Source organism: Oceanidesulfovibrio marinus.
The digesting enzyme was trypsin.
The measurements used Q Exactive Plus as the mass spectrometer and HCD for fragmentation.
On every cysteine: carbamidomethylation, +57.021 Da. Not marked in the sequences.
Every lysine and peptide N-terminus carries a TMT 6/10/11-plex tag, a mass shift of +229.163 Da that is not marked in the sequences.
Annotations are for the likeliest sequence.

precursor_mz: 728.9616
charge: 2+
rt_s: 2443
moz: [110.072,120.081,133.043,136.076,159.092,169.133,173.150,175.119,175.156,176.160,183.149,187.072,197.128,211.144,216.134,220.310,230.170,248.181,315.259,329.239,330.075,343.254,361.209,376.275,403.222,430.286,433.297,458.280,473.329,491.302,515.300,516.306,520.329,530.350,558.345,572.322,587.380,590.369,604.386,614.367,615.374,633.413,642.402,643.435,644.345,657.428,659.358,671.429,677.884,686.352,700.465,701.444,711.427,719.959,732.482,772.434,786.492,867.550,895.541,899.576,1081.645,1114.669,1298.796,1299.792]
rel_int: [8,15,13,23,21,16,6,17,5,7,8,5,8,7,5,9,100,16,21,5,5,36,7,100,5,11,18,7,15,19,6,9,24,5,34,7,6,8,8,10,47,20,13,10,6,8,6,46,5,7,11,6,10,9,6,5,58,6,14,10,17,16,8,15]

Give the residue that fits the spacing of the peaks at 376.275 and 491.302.
The residue matching the gap of 115.027 is aspartate (D), residue mass 115.027.

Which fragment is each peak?
mz,ion
376.275,y1
491.302,y2
590.369,y3
786.492,y5
899.576,y6
1114.669,y8
343.254,b1
430.286,b2
558.345,b3
671.429,b4
867.550,b6
1081.645,b8
315.259,a1
530.350,a3
643.435,a4
719.959,precursor-H2O++
230.170,intact tag

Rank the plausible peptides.
ISQLPVVDK
Conf.: 0.99

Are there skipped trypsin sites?
It has none.